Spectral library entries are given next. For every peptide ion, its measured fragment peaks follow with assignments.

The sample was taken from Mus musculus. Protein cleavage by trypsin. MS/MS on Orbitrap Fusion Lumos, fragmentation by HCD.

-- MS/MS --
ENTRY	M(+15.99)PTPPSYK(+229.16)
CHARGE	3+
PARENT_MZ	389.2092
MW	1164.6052
m/z | intensidad | asignación
136.076 | 791 | Imm-Y
153.102 | 47 | 
171.113 | 44 | internal-PT-28
176.105 | 113 | 
178.203 | 97 | 
181.097 | 330 | b2-64
188.071 | 110 | 
195.113 | 35 | internal-PP
199.108 | 69 | internal-PT
208.104 | 119 | 
209.092 | 34 | 
212.139 | 31 | 
220.108 | 63 | 
230.170 | 284 | cleaved tag
245.095 | 539 | b2
246.124 | 42 | 
248.181 | 31 | 
254.150 | 78 | 
259.142 | 42 | 
264.134 | 102 | 
278.150 | 44 | 
282.145 | 271 | b3-64
284.106 | 33 | 
306.145 | 137 | 
328.133 | 40 | b3-18
331.254 | 45 | 
334.140 | 52 | 
335.171 | 79 | 
346.143 | 200 | b3
359.249 | 41 | y1-17
376.276 | 999 | y1
379.198 | 107 | b4-64
399.170 | 108 | 
425.186 | 44 | b4-18
443.196 | 81 | b4
539.339 | 338 | y2
608.360 | 57 | y3-18
626.371 | 149 | y3
636.355 | 146 | 
705.413 | 36 | y4-18
Confidence: very likely